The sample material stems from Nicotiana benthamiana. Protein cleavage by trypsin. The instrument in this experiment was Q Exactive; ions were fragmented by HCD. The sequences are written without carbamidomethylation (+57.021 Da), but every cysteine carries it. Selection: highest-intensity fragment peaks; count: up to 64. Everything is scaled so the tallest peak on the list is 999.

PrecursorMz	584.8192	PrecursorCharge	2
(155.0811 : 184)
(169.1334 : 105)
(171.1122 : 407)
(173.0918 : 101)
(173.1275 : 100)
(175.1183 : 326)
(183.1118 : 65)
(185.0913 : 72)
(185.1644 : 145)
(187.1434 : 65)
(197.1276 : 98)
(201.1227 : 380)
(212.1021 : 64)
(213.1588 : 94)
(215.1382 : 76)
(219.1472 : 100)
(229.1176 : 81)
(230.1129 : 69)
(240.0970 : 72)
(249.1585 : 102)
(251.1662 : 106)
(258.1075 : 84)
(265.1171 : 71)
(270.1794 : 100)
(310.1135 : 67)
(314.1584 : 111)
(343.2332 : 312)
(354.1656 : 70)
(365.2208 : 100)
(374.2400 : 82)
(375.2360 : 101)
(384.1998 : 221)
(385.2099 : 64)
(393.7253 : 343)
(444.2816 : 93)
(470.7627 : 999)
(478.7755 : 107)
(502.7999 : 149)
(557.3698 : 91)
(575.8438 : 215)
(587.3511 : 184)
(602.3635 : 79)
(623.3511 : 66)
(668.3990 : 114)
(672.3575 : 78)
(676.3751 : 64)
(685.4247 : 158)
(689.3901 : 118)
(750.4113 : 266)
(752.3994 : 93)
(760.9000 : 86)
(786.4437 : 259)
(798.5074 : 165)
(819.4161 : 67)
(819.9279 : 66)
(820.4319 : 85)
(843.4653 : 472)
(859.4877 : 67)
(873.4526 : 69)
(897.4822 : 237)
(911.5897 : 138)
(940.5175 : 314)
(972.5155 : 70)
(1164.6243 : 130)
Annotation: y9^2 (470.7627), y8 (843.4653), a2 (201.1227), y7^2 (393.7253), y1 (175.1183), y9 (940.5175), y7 (786.4437), y6 (689.3901), y3 (375.2360), b2 (229.1176), y5 (602.3635), y7-17^2 (385.2099)
ID: DLPGPSNLSLR (confident)
Modified residues: none
Chemical formula: C50H85N15O17
Calculated monoisotopic mass: 1167.6248 Da
Precursor mass error: -0.8 ppm
Matched intensity: 37%
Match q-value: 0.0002
Neutral mass: 1167.624 Da
Residues whose order the peaks leave open: D1-L2, N7-L8, S9-L10
Probable second peptide in the scan: VAVFYGGVNIK, 2+, precursor 583.83. Ions: b2 (171.1122), b3 (270.1794), y3 (374.2400), y6 (587.3511), y7 (750.4113), y8 (897.4822)